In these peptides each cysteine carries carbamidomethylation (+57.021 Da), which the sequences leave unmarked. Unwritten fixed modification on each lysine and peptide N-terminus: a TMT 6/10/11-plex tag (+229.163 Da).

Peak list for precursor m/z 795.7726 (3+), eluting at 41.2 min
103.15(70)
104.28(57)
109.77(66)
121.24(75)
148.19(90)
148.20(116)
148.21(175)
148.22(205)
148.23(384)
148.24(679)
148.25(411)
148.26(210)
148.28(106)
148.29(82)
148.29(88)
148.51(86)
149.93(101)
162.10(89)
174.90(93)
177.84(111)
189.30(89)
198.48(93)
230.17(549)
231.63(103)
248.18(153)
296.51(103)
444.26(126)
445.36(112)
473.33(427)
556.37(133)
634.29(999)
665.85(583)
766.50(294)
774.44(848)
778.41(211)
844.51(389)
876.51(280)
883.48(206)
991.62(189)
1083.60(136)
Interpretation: DSSDPGQGKPQPLM(ox)PK 90%
Modified residues: oxidation on M14 | Formula: C95[13C]12H176N23[15N]3O32S | Observed mass: 2384.296 Da | Order not fixed by the main ion series: D1-D4, P5-K9, P10-Q11, P12-L13, P15-K16
Peak identities: 634.29 -> b4, 774.44 -> parent-CH4SO^3, 665.85 -> b9^2, 230.17 -> whole tag, 473.33 -> y2, 844.51 -> y12-CH4SO^2, 766.50 -> y5-CH4SO, 876.51 -> y12^2, 778.41 -> b11^2, 883.48 -> b13^2, 991.62 -> y7-CH4SO, 556.37 -> y3-CH4SO

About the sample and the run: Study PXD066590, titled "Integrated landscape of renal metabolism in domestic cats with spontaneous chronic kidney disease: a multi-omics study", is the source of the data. Source species: Felis catus. Proteins were subjected to digestion with trypsin. Instrument = Orbitrap Fusion Lumos.